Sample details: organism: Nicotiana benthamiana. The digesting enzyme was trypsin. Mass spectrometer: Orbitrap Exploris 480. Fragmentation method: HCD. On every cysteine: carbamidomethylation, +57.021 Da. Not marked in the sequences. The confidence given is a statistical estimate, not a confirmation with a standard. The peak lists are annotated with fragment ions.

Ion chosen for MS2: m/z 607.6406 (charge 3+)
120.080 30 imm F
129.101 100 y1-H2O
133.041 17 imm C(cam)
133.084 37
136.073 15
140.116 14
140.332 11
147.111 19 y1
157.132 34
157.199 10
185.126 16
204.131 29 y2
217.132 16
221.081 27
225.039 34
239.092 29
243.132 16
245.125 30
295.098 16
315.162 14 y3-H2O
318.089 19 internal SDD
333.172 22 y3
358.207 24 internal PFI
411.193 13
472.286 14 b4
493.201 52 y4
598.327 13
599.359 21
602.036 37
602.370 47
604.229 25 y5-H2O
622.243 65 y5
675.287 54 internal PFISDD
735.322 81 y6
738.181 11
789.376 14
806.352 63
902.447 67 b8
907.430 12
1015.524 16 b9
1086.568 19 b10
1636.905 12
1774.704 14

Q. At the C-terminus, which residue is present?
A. Lysine, symbol K.

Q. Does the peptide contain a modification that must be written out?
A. None.

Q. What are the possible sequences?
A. KVPFISDDLALECEGK
Reliability: high, 99%

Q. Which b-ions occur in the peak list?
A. b4, b8, b9 and b10.

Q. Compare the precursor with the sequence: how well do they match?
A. Expected m/z 607.6415; deviation -1.4 ppm.

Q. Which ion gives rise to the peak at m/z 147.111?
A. m/z 147.111, ion y1, the last residue (K), charge 1+.

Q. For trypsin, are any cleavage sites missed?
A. 1, namely after K1.